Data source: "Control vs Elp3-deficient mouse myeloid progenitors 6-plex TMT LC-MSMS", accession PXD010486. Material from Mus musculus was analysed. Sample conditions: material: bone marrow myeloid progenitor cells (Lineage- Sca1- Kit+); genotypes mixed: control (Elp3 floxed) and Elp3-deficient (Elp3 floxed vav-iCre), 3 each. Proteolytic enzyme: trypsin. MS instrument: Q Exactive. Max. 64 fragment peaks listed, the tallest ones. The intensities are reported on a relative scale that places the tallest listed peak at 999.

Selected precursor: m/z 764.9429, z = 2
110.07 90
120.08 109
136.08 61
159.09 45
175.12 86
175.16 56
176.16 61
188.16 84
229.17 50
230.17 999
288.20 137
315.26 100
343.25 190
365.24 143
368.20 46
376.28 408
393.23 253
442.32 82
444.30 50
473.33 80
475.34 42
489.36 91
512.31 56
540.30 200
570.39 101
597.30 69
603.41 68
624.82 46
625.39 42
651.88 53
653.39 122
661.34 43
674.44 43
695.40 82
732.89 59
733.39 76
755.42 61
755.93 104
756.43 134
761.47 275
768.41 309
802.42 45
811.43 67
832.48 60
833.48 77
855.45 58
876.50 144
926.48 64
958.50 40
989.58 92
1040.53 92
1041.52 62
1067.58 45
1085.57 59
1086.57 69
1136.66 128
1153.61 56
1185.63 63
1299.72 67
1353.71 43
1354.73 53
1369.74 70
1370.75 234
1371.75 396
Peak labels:
y1	376.28
y2	489.36
y3	603.41
y4	674.44
y5	761.47
y6	876.50
y7	989.58
y8	1136.66
b1	393.23
b2	540.30
b3	653.39
b4	768.41
b5	855.45
b6	926.48
b7	1040.53
b8	1153.61
a1	365.24
a2	512.31
a3	625.39
precursor-H2O++	755.93
precursor-NH3++	756.43
F immonium	120.08
Y immonium	136.08
cleaved tag	230.17
Best candidate: [TMT6plex]-YFIDSANLK[TMT6plex]
Match probability: 0.99
Mods: a TMT 6/10/11-plex tag on the N-terminus and a TMT 6/10/11-plex tag on K9
Elemental formula: C66[13C]8H115N13[15N]2O19
Explained intensity: 56%
Backbone bonds with an ion: 8 of 8
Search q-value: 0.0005
Neutral mass: 1527.871 Da
Order not fixed by the main ion series: none